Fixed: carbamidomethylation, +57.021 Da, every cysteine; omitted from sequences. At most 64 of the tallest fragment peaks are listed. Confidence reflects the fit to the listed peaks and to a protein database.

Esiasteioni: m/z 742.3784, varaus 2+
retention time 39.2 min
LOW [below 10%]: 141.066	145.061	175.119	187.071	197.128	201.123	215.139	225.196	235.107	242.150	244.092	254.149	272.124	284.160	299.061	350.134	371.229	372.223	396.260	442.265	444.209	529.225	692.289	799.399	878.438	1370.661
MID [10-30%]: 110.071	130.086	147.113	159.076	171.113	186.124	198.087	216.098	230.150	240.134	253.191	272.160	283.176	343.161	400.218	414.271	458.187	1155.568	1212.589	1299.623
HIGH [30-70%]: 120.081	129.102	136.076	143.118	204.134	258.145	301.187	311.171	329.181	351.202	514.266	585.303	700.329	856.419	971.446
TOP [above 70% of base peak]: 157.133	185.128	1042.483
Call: IASGIADGVDAYFGK
Posterior probability: 99%
Runners-up: n/a
Molecular formula: C67H102N16O22
Precursor mass error: +4.6 ppm
Matched intensity: 86%
Bond coverage: 14 of 14
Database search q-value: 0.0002
Precursor neutral mass: 1482.742 Da
Residues the ladder does not order: none
Assigned peaks: 120.081 imm. F | 129.102 y1-H2O+ | 130.086 y1-NH3+ | 136.076 imm. Y | 141.066 internal-AS-H2O | 143.118 internal-GI-CO | 145.061 internal-SG | 147.113 y1+ | 157.133 a2+ | 159.076 internal-AS | 171.113 internal-GI | 185.128 b2+ | 186.124 y2-H2O+ | 187.071 internal-AD | 198.087 internal-ASG-H2O | 204.134 y2+ | 216.098 internal-ASG | 235.107 internal-AY | 240.134 internal-SGI-H2O | 242.150 internal-GIA | 244.092 internal-ADG | 254.149 b3-H2O+ | 258.145 internal-SGI | 272.124 internal-DGV | 272.160 b3+ | 301.187 a4+ | 311.171 b4-H2O+ | 329.181 b4+ | 343.161 internal-ADGV | 350.134 internal-DAY | 351.202 y3+ | 414.271 a5+ | 442.265 b5+ | 514.266 y4+ | 585.303 y5+ | 700.329 y6+ | 799.399 y7+ | 856.419 y8+ | 971.446 y9+ | 1042.483 y10+ | 1155.568 y11+ | 1212.589 y12+ | 1299.623 y13+ | 1370.661 y14+

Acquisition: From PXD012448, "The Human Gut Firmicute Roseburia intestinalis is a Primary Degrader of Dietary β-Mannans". Sampled organism(s): Roseburia intestinalis L1-82. Mid-exponential cultures; bead-beating lysis, TCA precipitation, SDS-PAGE cut into five slices, in-gel tryptic digestion, C18 ZipTip desalting; nanoLC-MS/MS on Q Exactive; MaxQuant label-free quantification. The protease here was trypsin. How were the spectra acquired? On Q Exactive, using HCD.